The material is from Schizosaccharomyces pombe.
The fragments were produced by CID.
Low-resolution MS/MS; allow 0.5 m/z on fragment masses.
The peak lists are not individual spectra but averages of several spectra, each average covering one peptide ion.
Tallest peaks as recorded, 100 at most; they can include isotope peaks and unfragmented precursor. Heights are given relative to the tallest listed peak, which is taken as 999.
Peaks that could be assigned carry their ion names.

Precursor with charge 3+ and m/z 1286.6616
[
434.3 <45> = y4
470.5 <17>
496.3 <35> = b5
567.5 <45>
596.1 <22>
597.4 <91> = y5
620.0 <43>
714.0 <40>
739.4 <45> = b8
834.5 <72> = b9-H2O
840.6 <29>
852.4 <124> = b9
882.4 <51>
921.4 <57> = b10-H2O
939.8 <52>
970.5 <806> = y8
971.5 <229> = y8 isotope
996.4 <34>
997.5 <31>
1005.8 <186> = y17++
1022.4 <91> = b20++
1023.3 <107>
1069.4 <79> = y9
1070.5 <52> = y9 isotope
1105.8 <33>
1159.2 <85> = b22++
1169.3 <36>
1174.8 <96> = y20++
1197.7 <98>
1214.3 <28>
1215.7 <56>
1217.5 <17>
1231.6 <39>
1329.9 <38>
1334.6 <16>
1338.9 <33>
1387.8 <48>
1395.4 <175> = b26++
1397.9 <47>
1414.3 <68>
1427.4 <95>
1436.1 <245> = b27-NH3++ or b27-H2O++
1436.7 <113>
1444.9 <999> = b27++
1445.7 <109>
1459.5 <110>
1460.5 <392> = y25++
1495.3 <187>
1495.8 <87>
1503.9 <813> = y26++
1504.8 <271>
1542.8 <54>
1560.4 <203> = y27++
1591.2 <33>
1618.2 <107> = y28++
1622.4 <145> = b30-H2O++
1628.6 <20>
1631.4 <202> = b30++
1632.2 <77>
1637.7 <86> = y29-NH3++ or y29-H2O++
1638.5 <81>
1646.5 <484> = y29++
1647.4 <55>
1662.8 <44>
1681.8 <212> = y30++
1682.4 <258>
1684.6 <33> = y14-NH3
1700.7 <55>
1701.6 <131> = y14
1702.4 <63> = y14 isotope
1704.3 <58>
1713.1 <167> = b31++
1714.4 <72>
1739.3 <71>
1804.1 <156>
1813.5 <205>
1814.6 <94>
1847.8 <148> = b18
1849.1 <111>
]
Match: GLVILAGDISPM(ox)DVISHIPVLC(cam)EDNNVPYLYTVSK
Confidence: probable
Mods: oxidation on M12 and carbamidomethylation on C22
Formula: C173H277N41O54S2
Calculated monoisotopic mass: 3856.9631 Da
Protein: H/ACA ribonucleoprotein complex subunit nhp2 (nhp2, Q9P7H0)
Species: Schizosaccharomyces pombe